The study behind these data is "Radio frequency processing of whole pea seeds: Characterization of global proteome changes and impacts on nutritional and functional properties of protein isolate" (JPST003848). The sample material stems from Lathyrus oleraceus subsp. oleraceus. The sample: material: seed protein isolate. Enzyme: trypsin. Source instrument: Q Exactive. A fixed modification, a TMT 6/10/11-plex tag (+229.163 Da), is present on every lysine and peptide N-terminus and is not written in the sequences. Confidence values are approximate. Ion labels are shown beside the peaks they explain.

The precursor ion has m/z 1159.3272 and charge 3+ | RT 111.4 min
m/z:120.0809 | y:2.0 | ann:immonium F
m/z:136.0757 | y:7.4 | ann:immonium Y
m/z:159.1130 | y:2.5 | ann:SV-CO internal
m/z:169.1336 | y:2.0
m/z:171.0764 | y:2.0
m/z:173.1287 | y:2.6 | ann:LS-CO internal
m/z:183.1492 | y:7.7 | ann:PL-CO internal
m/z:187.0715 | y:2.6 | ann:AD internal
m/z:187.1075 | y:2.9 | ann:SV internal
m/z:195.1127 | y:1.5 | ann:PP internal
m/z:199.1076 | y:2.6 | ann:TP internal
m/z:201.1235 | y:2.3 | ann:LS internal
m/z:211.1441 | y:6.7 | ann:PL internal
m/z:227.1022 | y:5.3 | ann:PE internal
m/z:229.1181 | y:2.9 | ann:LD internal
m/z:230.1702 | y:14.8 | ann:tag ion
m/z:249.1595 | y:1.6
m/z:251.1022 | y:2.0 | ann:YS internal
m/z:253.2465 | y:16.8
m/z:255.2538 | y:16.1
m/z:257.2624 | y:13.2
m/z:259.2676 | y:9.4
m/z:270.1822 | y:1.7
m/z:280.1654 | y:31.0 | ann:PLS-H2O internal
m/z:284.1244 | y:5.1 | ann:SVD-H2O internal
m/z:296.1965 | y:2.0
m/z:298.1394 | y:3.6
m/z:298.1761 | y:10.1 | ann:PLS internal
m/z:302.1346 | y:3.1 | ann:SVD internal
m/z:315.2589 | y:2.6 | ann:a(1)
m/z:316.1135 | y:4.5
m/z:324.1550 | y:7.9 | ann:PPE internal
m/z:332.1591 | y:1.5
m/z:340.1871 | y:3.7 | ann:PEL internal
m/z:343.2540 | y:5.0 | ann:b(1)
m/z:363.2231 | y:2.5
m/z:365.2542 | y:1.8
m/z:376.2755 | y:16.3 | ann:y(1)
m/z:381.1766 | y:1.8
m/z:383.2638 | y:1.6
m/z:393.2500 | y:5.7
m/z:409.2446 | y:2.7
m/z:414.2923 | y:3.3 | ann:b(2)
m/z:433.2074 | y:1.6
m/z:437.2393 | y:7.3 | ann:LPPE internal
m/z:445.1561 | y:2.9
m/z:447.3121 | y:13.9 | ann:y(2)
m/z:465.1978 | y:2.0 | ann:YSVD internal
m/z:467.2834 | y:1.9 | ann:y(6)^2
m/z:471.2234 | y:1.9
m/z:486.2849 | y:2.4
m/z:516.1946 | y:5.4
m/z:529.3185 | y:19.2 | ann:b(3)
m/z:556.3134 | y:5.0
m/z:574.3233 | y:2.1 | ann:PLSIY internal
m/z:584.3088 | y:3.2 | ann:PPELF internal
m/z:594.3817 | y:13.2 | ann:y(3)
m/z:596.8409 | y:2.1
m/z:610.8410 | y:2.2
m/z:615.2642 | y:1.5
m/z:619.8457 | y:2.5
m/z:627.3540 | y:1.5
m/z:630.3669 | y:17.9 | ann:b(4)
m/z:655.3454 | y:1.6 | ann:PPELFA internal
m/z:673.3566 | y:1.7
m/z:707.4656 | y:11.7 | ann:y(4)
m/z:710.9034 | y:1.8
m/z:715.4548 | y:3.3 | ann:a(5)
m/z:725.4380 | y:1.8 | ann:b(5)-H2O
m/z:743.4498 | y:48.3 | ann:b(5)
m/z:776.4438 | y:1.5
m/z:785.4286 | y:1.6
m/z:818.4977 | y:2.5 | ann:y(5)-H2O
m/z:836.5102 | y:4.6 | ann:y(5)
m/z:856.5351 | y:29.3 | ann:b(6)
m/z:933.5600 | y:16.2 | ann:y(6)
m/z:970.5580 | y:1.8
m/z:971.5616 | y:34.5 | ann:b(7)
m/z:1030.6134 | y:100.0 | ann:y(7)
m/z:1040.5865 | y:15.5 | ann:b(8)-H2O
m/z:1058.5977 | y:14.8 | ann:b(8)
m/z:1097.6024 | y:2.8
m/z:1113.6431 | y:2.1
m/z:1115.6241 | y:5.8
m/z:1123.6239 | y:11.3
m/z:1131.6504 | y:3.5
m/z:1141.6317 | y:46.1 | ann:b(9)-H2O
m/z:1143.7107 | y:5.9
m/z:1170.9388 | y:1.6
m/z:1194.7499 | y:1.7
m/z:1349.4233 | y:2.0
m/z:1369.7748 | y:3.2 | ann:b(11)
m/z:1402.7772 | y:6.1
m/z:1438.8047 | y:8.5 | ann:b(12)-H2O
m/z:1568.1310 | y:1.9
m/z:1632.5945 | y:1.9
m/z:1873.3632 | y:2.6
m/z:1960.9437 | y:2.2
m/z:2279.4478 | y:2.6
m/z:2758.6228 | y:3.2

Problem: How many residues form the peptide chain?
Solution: The peptide is 28 residues long.

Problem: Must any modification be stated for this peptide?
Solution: No reportable modification.

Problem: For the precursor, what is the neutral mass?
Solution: It is 3474.960 Da, since (m/z − 1.00728) × 3 gives that value.

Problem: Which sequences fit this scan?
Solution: IADTILDSTPLSIYSVDSVLLPPELFAK (confidence 0.99)

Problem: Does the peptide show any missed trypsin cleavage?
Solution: None present.